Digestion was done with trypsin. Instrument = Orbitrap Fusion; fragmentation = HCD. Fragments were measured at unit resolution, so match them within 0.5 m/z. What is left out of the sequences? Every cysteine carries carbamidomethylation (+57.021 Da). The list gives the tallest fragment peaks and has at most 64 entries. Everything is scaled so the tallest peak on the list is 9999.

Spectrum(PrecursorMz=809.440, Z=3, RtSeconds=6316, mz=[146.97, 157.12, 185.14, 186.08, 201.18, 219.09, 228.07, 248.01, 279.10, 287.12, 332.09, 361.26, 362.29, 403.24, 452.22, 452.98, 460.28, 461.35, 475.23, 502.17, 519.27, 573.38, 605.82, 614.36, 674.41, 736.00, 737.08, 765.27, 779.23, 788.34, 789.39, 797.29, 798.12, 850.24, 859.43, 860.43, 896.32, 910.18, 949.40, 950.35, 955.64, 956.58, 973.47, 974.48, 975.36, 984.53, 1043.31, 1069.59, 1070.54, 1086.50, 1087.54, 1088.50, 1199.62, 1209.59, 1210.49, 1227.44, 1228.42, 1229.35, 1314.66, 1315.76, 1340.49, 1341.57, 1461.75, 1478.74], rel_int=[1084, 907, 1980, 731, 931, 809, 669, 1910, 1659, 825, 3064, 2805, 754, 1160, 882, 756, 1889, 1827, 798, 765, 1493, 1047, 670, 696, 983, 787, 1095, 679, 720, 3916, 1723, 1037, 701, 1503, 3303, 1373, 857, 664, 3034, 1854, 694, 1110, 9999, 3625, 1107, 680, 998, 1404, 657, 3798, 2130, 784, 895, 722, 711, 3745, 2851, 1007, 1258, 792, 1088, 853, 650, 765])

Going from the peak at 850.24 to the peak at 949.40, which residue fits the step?
Difference 99.16, in line with valine (V) (residue mass 99.07).

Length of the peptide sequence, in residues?
The peptide has 22 residues.

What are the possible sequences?
IAFVGTM[+15.9949]NVYDILNANTLVLTK, probability 0.99

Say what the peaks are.
146.97 -> y1; 157.12 -> a2; 185.14 -> b2; 248.01 -> y2; 287.12 -> y5^2+; 332.09 -> b3; 361.26 -> y3; 362.29 -> y3 iso1; 403.24 -> a4; 460.28 -> y4; 475.23 -> b9^2+; 573.38 -> y5; 614.36 -> b11^2+; 674.41 -> y6; 788.34 -> y7; 789.39 -> y7 iso1; 850.24 -> b8; 859.43 -> y8; 860.43 -> y8 iso1; 949.40 -> b9; 950.35 -> b9 iso1; 955.64 -> y9-H2O; 956.58 -> y9-NH3; 973.47 -> y9; 974.48 -> y9 iso1; 1069.59 -> y10-NH3; 1070.54 -> y10-NH3 iso1; 1086.50 -> y10; 1087.54 -> y10 iso1; 1199.62 -> y11; 1209.59 -> b11-H2O; 1227.44 -> b11; 1228.42 -> b11 iso1; 1314.66 -> y12; 1315.76 -> y12 iso1; 1340.49 -> b12; 1341.57 -> b12 iso1